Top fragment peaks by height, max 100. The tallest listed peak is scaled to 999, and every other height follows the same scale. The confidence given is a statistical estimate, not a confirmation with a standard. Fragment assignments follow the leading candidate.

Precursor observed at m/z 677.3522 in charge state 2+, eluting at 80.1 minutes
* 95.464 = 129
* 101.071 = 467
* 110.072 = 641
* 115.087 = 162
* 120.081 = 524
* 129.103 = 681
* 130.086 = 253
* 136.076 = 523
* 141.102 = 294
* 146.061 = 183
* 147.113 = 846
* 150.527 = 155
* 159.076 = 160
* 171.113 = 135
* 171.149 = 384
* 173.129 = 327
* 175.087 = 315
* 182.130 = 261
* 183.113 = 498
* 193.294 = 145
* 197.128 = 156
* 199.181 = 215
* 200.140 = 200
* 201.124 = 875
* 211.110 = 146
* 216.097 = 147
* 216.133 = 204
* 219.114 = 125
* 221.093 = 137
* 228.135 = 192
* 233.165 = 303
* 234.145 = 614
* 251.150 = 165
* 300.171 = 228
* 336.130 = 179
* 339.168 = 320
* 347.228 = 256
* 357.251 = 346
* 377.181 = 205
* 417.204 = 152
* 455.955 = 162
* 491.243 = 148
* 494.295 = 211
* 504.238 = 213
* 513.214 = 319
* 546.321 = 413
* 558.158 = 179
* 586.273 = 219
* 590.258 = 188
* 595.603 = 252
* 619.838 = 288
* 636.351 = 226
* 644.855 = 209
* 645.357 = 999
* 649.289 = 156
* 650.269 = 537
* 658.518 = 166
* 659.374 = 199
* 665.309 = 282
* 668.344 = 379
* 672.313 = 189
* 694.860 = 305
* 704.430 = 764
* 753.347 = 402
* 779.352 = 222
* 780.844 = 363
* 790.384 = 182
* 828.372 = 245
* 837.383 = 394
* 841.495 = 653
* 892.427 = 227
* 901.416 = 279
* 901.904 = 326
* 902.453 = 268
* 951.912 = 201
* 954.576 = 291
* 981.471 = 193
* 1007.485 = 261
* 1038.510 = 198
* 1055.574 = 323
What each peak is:
ion	m/z
immonium H	110.072
immonium F	120.081
y1-H2O	129.103
y1-NH3	130.086
y1	147.113
y2-H2O	216.133
y2	234.145
b3-CH4SO	336.130
y3	347.228
y4	494.295
b8^2	504.238
b4	513.214
y9^2	546.321
b5-CH4SO	586.273
y10^2	619.838
parent-CH4SO^2	645.357
b5	650.269
parent-H2O^2	668.344
y6	704.430
y7	841.495
y8	954.576
b8	1007.485
Top candidate: N[Deamidated]M[Oxidation]HLHPLFLSK [very strong]
PTMs: deamidation on N1 and oxidation on M2
Molecular formula: C62H96N16O16S
Mass error: -0.9 ppm
Cleavages seen: 9 of 10
Source protein: 5'-3' exoribonuclease 1 (XRN1, P22147)
Position in protein: 990-1000

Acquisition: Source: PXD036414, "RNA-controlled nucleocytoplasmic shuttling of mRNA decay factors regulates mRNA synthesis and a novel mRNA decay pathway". Sampled organism(s): Saccharomyces cerevisiae. Protease for the digest: trypsin. The instrument in this experiment was Q Exactive; ions were fragmented by HCD.